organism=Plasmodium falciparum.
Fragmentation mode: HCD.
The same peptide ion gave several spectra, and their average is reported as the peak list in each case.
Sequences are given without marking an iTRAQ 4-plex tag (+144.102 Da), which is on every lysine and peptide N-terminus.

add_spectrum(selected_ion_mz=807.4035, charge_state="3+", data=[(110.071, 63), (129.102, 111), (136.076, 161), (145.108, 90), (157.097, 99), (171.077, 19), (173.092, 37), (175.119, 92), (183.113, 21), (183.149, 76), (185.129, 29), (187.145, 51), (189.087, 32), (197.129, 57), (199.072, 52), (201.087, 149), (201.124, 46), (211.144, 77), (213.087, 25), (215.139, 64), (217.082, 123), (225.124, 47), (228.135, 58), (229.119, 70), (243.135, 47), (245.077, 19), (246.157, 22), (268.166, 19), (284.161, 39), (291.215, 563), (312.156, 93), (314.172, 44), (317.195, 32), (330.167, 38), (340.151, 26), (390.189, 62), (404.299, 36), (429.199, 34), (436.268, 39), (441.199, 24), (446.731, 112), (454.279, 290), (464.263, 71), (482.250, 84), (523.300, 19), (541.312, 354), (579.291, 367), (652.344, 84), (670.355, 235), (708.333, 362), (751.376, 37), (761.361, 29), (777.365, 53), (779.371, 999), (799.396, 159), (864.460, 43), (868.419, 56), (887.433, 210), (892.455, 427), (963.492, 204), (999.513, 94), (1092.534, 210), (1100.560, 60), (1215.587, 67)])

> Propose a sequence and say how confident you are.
{"TAFDEAIAELDTLSEESYK": "confident"}

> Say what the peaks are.
136.076 = imm. Y; 145.108 = cleaved tag; 173.092 = internal EA-CO; 183.113 = internal LS-H2O; 185.129 = internal AI; 187.145 = internal TL-CO; 189.087 = internal DT-CO; 197.129 = internal TL-H2O; 199.072 = internal DT-H2O; 201.087 = internal EA; 201.124 = internal LS; 215.139 = internal TL; 217.082 = internal DT; 225.124 = internal EL-H2O; 229.119 = internal LD; 243.135 = internal EL; 245.077 = internal DE; 246.157 = b1; 291.215 = y1; 312.156 = internal LDT-H2O; 314.172 = internal EAI; 317.195 = b2; 330.167 = internal LDT; 429.199 = internal DEAI; 436.268 = a3; 454.279 = y2; 464.263 = b3; 523.300 = y3-H2O; 541.312 = y3; 579.291 = b4; 652.344 = y4-H2O; 670.355 = y4; 708.333 = b5; 751.376 = a6; 761.361 = b6-H2O; 779.371 = b6; 799.396 = y5; 864.460 = a7; 868.419 = y6-H2O; 892.455 = b7; 963.492 = b8; 999.513 = y7; 1092.534 = b9; 1100.560 = y8; 1215.587 = y9